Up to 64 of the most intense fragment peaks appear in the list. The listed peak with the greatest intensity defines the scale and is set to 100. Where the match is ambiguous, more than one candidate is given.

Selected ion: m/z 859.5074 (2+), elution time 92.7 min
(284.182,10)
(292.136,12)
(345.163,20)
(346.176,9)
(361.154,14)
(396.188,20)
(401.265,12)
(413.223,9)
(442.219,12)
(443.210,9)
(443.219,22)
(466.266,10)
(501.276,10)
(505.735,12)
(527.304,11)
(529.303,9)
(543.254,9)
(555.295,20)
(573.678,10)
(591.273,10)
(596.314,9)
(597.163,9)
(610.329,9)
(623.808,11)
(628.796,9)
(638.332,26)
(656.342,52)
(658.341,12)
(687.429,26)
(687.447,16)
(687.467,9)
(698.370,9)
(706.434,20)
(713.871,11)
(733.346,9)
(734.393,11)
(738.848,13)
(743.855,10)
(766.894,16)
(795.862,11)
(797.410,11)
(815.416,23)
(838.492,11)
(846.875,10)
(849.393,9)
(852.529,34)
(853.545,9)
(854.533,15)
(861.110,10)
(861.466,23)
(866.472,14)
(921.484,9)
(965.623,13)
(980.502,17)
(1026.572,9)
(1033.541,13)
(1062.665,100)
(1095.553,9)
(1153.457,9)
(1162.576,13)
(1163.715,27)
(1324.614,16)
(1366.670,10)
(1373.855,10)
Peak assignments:
345.163 b3
527.304 a5
555.295 b5
638.332 b6-H2O
656.342 b6
687.429 y13++
852.529 y8
866.472 b8
965.623 y9
1062.665 y10
1163.715 y11
1373.855 y13
Shortlist:
#1 IGC(pam)PLTPLPPVSIAIR (very likely)
Modifications: propionamide on C3
Chemical formula: C79H136N20O20S
Theoretical neutral mass: 1716.9960 Da
Share of listed intensity explained: 37%
Cleavages seen: 5 of 15

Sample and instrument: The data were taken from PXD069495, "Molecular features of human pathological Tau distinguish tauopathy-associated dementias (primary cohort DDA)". The sample is from Homo sapiens. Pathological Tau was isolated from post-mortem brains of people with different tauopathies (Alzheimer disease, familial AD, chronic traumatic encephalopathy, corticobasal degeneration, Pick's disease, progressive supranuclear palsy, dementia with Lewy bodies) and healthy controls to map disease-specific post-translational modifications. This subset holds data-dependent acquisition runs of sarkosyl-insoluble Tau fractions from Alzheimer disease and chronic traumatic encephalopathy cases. Recorded for this sample: material: cerebral cortex; clinical group: Alzheimer disease; extract: sarkosyl-insoluble fraction. Digestion: trypsin. The spectra were recorded on timsTOF Pro.